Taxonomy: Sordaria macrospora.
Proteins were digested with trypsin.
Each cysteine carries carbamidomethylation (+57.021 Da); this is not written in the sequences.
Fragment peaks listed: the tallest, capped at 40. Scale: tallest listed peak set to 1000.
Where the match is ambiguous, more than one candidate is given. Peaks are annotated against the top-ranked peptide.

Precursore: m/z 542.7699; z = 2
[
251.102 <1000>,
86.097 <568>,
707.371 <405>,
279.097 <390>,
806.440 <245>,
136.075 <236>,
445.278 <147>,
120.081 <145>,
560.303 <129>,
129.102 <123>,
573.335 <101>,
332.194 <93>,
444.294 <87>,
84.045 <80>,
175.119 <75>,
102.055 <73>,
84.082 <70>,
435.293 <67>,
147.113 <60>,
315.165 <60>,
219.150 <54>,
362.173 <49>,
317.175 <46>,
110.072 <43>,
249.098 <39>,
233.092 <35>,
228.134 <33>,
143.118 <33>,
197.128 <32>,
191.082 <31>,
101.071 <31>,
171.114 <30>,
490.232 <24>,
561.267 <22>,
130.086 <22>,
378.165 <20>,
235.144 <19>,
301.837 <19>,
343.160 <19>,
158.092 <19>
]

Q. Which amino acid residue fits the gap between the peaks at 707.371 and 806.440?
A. Difference 99.069, in line with valine (V) (residue mass 99.068).

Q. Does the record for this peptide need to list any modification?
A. No, none.

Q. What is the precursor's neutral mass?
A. 1083.525 Da [(m/z − 1.00728) × 2].

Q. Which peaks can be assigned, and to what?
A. y1 +K = 147.113, y3 +NA = 332.194, y4 +L = 445.278, y5 +D = 560.303, y6 +F = 707.371, y7 +V = 806.440, b2 +DY = 279.097, b3 +V = 378.165, y1-H2O = 129.102, y1-NH3 = 130.086, y3-NH3 = 315.165, a2 = 251.102, LN internal = 228.134, DLN internal = 343.160, VFD internal = 362.173, FDLN internal = 490.232, imm K-NH3 = 84.082, imm L/I = 86.097, imm F = 120.081, imm Y = 136.075

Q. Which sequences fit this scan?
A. DYVFDLNAK (prob. 99%)